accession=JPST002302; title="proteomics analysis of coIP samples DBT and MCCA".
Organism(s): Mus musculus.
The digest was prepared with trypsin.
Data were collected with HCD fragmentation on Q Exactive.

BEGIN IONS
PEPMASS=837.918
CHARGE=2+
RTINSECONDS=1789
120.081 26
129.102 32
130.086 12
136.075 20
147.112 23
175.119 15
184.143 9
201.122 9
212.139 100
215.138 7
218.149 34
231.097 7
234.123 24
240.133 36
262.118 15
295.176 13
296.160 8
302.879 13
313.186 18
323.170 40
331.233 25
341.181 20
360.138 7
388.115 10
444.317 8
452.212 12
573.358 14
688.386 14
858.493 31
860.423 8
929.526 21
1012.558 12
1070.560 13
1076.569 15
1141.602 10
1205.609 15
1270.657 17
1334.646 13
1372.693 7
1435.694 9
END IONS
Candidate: [Formyl]-NLTEEMAGLDEIIAK, probability 85%; else NLT[Formyl]EEMAGLDEIIAK, probability 5%
The peaks do not settle the modification site.
Modified residues: formylation on the N-terminus; Chemical formula: C71H119N17O27S; Explained intensity: 31%; Cleavages seen: 8 of 14; Source protein: Myosin-6 (Myh6, Q02566); Neutral mass: 1673.821 Da; Order taken from the database: N1-M6, G8-L9
Marked peaks for the leading candidate: y1-H2O (129.102); y1-NH3 (130.086); y1 (147.112); y2-NH3 (201.122); y2 (218.149); y3 (331.233); int. TEE (360.138); y4 (444.317); y5 (573.358); y6 (688.386); y8 (858.493); y9 (929.526)